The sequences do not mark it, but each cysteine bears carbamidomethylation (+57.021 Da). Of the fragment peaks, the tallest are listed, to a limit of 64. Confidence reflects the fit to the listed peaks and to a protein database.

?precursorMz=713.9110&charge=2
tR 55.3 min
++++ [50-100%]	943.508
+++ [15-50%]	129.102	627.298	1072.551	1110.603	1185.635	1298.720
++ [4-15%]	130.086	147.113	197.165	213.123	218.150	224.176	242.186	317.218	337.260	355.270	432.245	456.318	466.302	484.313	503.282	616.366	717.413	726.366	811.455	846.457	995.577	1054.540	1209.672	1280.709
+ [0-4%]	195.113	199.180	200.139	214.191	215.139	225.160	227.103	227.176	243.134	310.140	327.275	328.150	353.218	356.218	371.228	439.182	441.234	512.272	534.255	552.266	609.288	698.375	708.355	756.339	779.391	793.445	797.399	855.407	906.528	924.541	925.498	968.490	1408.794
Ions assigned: 129.102 y1-H2O, 130.086 y1-NH3, 147.113 y1, 199.180 int(LI-CO), 200.139 y2-H2O, 214.191 a2, 215.139 int(TI), 218.150 y2, 224.176 b2-H2O, 225.160 b2-NH3, 227.103 int(EP), 227.176 int(LI), 242.186 b2, 243.134 int(IE), 310.140 int(PET-H2O), 317.218 y3, 327.275 a3, 328.150 int(PET), 337.260 b3-H2O, 355.270 b3, 356.218 int(LIE), 432.245 y4, 441.234 int(PETI), 456.318 a4, 466.302 b4-H2O, 484.313 b4, 503.282 y5, 512.272 int(PETIA), 616.366 y6, 627.298 int(PETIAD), 717.413 y7, 793.445 b7-H2O, 811.455 b7, 846.457 y8, 906.528 b8-H2O, 924.541 b8, 925.498 y9-H2O, 943.508 y9, 995.577 b9, 1054.540 y10-H2O, 1072.551 y10, 1110.603 b10, 1185.635 y11, 1209.672 b11, 1280.709 b12, 1298.720 y12
Matches:
- KLIEPETIADVAK: almost certain
Modified residues: none
Chemical formula: C64H111N15O21
Backbone bonds with an ion: 12 of 12
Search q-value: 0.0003
Observed mass: 1425.807 Da

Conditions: The peptides result from digestion with trypsin. The mass spectrometer was Orbitrap Exploris 480.